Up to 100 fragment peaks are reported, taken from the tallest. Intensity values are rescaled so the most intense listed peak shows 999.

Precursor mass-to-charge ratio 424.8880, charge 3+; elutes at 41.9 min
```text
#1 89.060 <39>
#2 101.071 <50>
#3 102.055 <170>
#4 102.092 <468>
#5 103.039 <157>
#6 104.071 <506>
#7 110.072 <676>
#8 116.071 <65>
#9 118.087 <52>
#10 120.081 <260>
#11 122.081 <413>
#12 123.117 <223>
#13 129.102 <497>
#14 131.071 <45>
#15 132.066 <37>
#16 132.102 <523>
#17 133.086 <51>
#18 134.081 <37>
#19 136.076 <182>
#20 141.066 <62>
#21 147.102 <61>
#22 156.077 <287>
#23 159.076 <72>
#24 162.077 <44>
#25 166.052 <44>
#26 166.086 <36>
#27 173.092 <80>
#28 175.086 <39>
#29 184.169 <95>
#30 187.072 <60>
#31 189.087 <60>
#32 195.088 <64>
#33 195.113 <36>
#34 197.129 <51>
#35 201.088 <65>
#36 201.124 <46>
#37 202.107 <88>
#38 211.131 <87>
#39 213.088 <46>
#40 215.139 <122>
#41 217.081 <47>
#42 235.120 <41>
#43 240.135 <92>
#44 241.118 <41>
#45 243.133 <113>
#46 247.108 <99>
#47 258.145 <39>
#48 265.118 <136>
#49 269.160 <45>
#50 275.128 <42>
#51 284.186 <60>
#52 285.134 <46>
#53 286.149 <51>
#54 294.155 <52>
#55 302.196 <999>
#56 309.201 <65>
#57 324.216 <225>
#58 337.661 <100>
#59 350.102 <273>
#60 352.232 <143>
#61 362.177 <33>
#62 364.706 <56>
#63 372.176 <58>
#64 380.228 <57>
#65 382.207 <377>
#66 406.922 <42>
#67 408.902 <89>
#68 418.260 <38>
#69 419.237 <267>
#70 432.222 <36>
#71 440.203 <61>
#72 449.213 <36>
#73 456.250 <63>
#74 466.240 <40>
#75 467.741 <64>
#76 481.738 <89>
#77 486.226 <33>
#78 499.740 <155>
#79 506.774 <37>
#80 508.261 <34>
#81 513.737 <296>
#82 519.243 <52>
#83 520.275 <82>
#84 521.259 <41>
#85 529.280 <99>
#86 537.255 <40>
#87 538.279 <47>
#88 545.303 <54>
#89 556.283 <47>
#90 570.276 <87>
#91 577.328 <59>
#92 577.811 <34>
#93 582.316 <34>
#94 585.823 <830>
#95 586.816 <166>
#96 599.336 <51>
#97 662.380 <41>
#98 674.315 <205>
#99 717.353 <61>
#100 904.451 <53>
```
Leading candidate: KELEVPHFHH 90%
Molecular formula: C59H85N17O15
Mass error: +0.8 ppm
Cleavages seen: 4 of 9
Protein match: Programmed cell death protein 4 (PDCD4, Q53EL6)
Protein positions: 352-361
Species: Homo sapiens
Observed mass: 1271.642 Da
Stretches of unproven order: K1-E2, L3-V5, P6-H7, F8-H9
Fragment annotation:
immonium H: 110.072
y1: 156.077
immonium F: 120.081
y5: 674.315
immonium E: 102.055
y5++: 337.661
b2-H2O: 240.135
y3: 440.203
b5: 599.336
y2-H2O: 275.128
b2-NH3: 241.118
b2: 258.145
y8++: 508.261
b5-NH3: 582.316

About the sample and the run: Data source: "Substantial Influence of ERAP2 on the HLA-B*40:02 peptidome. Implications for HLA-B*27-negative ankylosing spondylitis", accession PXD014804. Sample source (organism): Homo sapiens. Conditions of this sample: strain: HMy2.C1R transfected with HLA-B*40:02; material: B lymphoblastoid cells; extract: HLA class I-bound peptides (W6/32 immunoaffinity, acid elution). No protease step here; the peptides were measured undigested. Tandem mass spectra were obtained on Q Exactive by means of HCD fragmentation.